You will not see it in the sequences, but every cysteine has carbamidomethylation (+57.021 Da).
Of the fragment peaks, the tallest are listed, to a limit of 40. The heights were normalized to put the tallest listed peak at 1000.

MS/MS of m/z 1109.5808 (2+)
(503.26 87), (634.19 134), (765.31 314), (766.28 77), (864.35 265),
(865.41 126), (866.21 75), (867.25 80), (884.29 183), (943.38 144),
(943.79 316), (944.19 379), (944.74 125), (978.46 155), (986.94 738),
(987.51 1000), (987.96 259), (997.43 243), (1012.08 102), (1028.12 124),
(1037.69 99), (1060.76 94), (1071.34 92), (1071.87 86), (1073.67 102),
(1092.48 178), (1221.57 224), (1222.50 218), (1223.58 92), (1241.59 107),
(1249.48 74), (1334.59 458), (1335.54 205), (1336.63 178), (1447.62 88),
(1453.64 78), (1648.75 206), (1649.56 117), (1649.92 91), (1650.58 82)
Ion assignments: 503.26: y4, 634.19: y5, 765.31: y6, 864.35: y7, 1221.57: y10, 1334.59: y11, 1447.62: y12, 1648.75: y14, 987.51: y17 2+, 884.29: b8, 997.43: b9, 1241.59: b11, 1453.64: b13, 867.25: b8-NH3, 1092.48: b10-H2O, 766.28: y6 isotope, 865.41: y7 isotope, 1222.50: y10 isotope, 1335.54: y11 isotope, 1649.56: y14 isotope
Suggested sequence: MNPQVSNIIIMLVMMQLSR, probability 0.99
Modifications: none
Chemical formula: C95H168N26O26S4
Calculated mass: 2217.1506 Da
Error: -1.6 ppm
Explained intensity: 56%
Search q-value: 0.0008
Observed mass: 2217.147 Da

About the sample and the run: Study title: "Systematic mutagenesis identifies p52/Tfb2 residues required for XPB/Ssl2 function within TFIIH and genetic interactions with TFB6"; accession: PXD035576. Source organism: Saccharomyces cerevisiae. Rad3-protein A IgG-Dynabead pull-down from whole-cell extract, TEV elution, S-Trap trypsin digestion; Easy nLC1000 C18 nano-LC, 60 min gradient; Orbitrap Eclipse DDA with ion-trap CID MS2; MaxQuant label-free iBAQ. Experimental condition: material: Rad3-protein A immunoprecipitate (TFIIH) from whole-cell extract; medium: CSM minus leucine; extract: IgG pull-down, TEV elution, trypsin digest. Digestion: trypsin. Spectrometer: Orbitrap Eclipse. Expect fragment mass errors of up to 0.5 m/z.